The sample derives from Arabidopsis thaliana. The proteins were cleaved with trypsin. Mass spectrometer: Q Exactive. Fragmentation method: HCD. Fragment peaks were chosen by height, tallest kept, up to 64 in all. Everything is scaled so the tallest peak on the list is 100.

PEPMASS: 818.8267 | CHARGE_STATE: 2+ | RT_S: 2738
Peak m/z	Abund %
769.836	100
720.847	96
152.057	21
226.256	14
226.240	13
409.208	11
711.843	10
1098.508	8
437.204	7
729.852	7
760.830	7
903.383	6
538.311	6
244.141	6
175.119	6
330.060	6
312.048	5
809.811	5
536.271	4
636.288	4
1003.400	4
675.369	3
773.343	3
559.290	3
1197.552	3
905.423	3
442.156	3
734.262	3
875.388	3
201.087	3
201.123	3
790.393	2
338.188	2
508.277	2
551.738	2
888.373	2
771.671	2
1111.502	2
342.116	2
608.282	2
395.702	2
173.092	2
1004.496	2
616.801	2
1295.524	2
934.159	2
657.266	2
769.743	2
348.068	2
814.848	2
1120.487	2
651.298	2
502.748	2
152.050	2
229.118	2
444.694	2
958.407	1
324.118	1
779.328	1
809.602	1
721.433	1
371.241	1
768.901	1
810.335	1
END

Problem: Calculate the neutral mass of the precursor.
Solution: (m/z − 1.00728) × 2 = 1635.639 Da.

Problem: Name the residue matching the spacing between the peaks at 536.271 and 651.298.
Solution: A residue mass of 115.027, that of aspartate (D), matches the observed gap of 115.027.

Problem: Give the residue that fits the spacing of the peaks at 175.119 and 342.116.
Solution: Peak-to-peak difference 166.997; matches serine (S) with phosphorylation, residue mass 166.998.

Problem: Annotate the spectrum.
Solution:
| m/z | ion |
|---|---|
| 175.119 | y1 +R |
| 342.116 | y2 +S(ph) |
| 734.262 | y5 +PS(ph)K |
| 657.266 | y10²⁺ |
| 324.118 | b3 +(pyro)-QPD |
| 437.204 | b4 +I |
| 536.271 | b5 +V |
| 651.298 | b6 +D |
| 903.383 | b8 +DH |
| 1295.524 | b11 +PS(ph)K |
| 244.141 | y2-H3PO4 |
| 636.288 | y5-H3PO4 |
| 773.343 | y6-H3PO4 |
| 888.373 | y7-H3PO4 |
| 444.694 | y7-H3PO4²⁺ |
| 1003.400 | y8-H3PO4 |
| 551.738 | y9-H3PO4²⁺ |
| 608.282 | y10-H3PO4²⁺ |
| 1197.552 | b11-H3PO4 |
| 409.208 | a4 |
| 508.277 | a5 |
| 875.388 | a8 |
| 769.836 | prec-H3PO4²⁺ |
| 809.811 | prec-H2O²⁺ |

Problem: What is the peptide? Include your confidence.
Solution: (pyro)-QPDIVDDHPS(ph)KS(ph)R, 0.99

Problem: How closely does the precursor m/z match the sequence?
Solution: Expected m/z 818.8238; deviation +3.5 ppm.

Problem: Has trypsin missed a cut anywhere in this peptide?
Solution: Missed sites: 1, after K11.

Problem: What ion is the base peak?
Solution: It is prec-H3PO4²⁺ at m/z 769.836: the whole peptide after loss of phosphoric acid.

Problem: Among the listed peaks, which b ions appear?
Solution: b3, b4, b5, b6, b8 and b11.